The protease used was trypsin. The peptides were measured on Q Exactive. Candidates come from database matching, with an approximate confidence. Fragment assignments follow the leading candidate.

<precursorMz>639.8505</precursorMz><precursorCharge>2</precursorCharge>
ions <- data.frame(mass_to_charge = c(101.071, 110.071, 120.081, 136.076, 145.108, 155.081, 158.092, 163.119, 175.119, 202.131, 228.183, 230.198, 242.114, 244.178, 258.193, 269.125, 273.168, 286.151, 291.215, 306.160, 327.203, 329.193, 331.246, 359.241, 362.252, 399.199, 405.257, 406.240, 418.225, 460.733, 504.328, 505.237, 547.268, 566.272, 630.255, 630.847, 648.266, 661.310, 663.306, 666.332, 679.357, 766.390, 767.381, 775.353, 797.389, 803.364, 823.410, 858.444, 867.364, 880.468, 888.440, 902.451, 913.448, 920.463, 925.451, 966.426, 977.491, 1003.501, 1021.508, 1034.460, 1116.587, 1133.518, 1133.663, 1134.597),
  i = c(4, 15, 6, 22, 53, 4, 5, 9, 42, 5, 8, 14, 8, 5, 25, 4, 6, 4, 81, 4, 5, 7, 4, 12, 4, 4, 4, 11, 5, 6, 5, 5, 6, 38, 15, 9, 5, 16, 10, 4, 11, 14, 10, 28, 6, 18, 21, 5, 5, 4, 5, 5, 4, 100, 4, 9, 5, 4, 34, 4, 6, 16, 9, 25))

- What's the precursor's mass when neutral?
  First m/z − 1.00728, then × 2: 1277.686 Da.

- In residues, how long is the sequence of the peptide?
  Number of residues: 9.

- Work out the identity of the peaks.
  291.215  y1
406.240  y2
566.272  y3
679.357  y4
766.390  y5
823.410  y6
920.463  y7
460.733  y7++
1021.508  y8
258.193  b1
359.241  b2
902.451  y7-H2O
1003.501  y8-H2O
230.198  a1
331.246  a2
630.847  prec-H2O++
155.081  internal PG
242.114  internal PGS
630.255  internal PGSIC[+57.0215]D
145.108  intact tag

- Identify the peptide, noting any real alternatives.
  #1 [+144.1021]-LTPGSIC[+57.0215]DK[+144.1021]	almost certain

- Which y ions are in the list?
  y1, y2, y3, y4, y5, y6, y7 and y8.